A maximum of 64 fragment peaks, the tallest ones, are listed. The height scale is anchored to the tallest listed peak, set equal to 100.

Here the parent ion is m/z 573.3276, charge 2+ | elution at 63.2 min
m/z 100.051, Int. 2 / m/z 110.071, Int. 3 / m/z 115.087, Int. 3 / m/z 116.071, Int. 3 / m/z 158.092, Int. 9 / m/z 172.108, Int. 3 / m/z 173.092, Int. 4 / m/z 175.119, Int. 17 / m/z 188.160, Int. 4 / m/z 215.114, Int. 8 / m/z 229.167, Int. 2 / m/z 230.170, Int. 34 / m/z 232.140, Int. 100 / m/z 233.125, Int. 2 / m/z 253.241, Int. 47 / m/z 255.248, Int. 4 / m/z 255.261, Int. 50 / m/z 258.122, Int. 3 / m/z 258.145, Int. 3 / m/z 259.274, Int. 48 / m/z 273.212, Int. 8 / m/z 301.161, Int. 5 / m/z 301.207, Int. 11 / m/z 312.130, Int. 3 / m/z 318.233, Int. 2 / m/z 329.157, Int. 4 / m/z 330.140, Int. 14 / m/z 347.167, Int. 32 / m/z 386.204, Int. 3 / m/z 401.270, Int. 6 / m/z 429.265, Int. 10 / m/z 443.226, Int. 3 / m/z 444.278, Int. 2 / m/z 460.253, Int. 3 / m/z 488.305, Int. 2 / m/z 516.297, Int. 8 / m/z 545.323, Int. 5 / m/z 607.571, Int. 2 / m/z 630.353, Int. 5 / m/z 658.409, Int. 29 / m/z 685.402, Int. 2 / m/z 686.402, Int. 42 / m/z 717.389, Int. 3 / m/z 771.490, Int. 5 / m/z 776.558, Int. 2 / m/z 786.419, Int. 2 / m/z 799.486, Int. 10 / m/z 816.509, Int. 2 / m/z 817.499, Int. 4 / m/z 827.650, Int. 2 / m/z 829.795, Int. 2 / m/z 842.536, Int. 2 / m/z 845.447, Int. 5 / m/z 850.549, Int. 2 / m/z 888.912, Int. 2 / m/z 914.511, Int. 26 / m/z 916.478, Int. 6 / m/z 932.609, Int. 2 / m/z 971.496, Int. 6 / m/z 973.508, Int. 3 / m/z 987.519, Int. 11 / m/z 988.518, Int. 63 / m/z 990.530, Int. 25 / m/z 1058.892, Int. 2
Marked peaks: 175.119 y1, 232.140 y2, 347.167 y3, 460.253 y4, 630.353 y6, 717.389 y7, 845.447 y8, 301.207 b1, 429.265 b2, 516.297 b3, 686.402 b5, 799.486 b6, 914.511 b7, 158.092 y1-NH3, 215.114 y2-NH3, 329.157 y3-H2O, 330.140 y3-NH3, 443.226 y4-NH3, 273.212 a1, 401.270 a2, 488.305 a3, 658.409 a5, 771.490 a6, 258.145 int. SGL, 386.204 int. QSGL, 230.170 tag ion
Possible sequences:
* [+229.1629]-AQSGLIN[+0.9840]GR [0.99]
Modifications: a TMT 6/10/11-plex tag on the N-terminus and deamidation on N7
Precursor mass error: +0.3 ppm
Share of listed intensity explained: 54%
Bonds covered: 7 of 8
Protein's organism: Mytilus galloprovincialis

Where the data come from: This sample is of Mytilus galloprovincialis origin. Recorded for this sample: run type: fraction series; material: gills; mixed conditions: control, solvent control (acetone) and TDCPP 10 µg/L at 7 and 28 days; extract: high pH reversed-phase peptide fraction; fraction: fraction 3. Enzyme used for proteolysis: trypsin. The experiment used LTQ Orbitrap Elite as its mass spectrometer.